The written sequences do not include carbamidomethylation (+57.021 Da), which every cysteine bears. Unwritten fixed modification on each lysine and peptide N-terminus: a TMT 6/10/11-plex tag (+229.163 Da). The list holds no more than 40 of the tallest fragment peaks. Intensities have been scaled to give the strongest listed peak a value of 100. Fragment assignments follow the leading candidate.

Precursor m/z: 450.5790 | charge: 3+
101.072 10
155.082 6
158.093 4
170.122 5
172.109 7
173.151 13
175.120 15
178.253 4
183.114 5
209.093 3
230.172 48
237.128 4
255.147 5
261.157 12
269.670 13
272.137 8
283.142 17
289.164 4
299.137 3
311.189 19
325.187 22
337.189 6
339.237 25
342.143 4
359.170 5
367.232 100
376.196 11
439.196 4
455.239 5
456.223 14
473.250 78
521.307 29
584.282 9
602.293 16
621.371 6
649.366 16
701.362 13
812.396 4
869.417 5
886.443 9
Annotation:
175.120 → y1
289.164 → y2
376.196 → y3
473.250 → y4
237.128 → y4++
602.293 → y5
701.362 → y6
886.443 → y8
367.232 → b1
521.307 → b3
261.157 → b3++
649.366 → b4
325.187 → b4++
158.093 → y1-NH3
272.137 → y2-NH3
359.170 → y3-NH3
455.239 → y4-H2O
456.223 → y4-NH3
584.282 → y5-H2O
812.396 → y7-NH3
869.417 → y8-NH3
339.237 → a1
621.371 → a4
155.082 → internal PG
283.142 → internal PGQ
299.137 → internal PSN
101.072 → imm. Q
230.172 → cleaved tag
Candidate: HPGQVEPSNR
Certainty: confident
Elemental formula: C54[13C]4H93N18[15N]O18; Error: +7.5 ppm; Intensity explained: 85%; Backbone bonds with an ion: 9 of 9; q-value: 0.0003; Source protein: Citryl-CoA lyase (Dhaf_3086, B8G048); Position in protein: 223-232; Order not shown by the fragments: none

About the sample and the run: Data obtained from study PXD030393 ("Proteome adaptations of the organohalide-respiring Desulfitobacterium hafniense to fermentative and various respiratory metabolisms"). This one is from Desulfitobacterium hafniense DCB-2. Sample conditions: strain: DCB-2; material: cells; extract: OFF-Gel peptide fraction; fraction: 09. The protease used was trypsin. Run on Orbitrap Fusion Lumos, fragmented with HCD.